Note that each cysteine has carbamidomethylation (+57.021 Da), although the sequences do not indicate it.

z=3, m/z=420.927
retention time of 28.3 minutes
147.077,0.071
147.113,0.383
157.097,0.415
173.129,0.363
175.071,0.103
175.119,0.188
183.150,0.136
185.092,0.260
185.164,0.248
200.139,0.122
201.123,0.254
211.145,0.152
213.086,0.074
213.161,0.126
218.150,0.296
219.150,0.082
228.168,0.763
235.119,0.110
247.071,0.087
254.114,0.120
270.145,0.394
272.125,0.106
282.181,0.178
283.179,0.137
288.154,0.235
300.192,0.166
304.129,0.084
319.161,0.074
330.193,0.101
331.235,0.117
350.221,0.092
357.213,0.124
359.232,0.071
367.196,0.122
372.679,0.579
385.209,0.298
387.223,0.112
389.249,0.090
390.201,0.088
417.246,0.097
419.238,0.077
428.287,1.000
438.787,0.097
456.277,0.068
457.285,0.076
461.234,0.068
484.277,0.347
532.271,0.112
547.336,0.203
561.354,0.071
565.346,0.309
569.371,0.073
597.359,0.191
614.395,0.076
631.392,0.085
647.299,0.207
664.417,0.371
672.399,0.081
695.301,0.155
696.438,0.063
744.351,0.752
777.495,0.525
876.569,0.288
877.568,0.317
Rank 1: PSSLVIVHPLAK
Est. probability: 0.90
Competing matches: none found
PTMs: none | Molecular formula: C59H101N15O15 | Order taken from the database: P1-S2
Interpreted peaks: 147.113 -> y1, 218.150 -> y2, 331.235 -> y3, 428.287 -> y4, 565.346 -> y5, 283.179 -> y5(2+), 664.417 -> y6, 777.495 -> y7, 389.249 -> y7(2+), 876.569 -> y8, 438.787 -> y8(2+), 185.092 -> b2, 272.125 -> b3, 385.209 -> b4, 484.277 -> b5, 597.359 -> b6, 696.438 -> b7, 417.246 -> b8(2+), 200.139 -> y2-18, 201.123 -> y2-17, 254.114 -> b3-18, 367.196 -> b4-18, 157.097 -> a2, 357.213 -> a4, 147.077 -> int SS-28, 175.071 -> int SS, 183.150 -> int PL-28, 185.164 -> int LV-28, 211.145 -> int PL, 213.161 -> int LV, 235.119 -> int HP, 270.145 -> int SSL-18, 282.181 -> int PLA, 288.154 -> int SSL, 300.192 -> int SLV, 350.221 -> int IVH, 387.223 -> int SSLV, 419.238 -> int HPLA, 877.568 -> y8 13C

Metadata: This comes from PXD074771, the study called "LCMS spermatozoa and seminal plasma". Sample source (organism): Equus caballus. Recorded for this sample: material: spermatozoa (semen pellet). Digestion: trypsin. Fragmentation: HCD; instrument: Q Exactive HF.